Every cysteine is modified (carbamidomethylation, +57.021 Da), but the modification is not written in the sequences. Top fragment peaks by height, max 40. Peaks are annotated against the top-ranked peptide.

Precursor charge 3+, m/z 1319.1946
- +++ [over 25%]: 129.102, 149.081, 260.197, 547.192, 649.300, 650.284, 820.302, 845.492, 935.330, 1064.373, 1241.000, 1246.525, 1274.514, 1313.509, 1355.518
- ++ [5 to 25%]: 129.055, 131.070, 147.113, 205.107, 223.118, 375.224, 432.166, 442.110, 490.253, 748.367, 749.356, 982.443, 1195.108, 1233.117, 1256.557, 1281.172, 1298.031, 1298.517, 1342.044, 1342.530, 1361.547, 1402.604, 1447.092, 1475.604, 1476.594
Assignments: 147.11 is y1 | 260.20 is y2 | 375.22 is y3 | 649.30 is y5 | 748.37 is y6 | 1246.53 is y11 | 1361.55 is y12 | 1475.60 is y13 | 432.17 is b3 | 547.19 is b4 | 820.30 is b6 | 935.33 is b7 | 1064.37 is b8 | 1274.51 is b10 | 1402.60 is b11 | 1241.00 is b20^2+ | 1355.52 is b22^2+ | 129.10 is y1-18 | 1313.51 is prec-17^3+
Rank 1: DCRDWSDEPIKECGTNECLDNN[+0.9840]GGCSHVCNDLK
How sure: fairly high, 85%
Other possibilities: none in contention
Modified residues: deamidation on N22 | Monoisotopic mass: 3954.5608 Da | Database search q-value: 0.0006 | Protein's organism: Homo sapiens | Neutral mass: 3954.562 Da

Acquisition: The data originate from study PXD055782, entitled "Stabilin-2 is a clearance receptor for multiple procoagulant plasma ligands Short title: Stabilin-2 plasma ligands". organism=Homo sapiens. The sample: material: cultured cells incubated with human plasma; treatment: human plasma and biotin (TurboID proximity labeling); extract: streptavidin pull-down of biotinylated proteins. Proteins were proteolysed with trypsin. For these measurements the instrument was Q Exactive and fragmentation was done by HCD.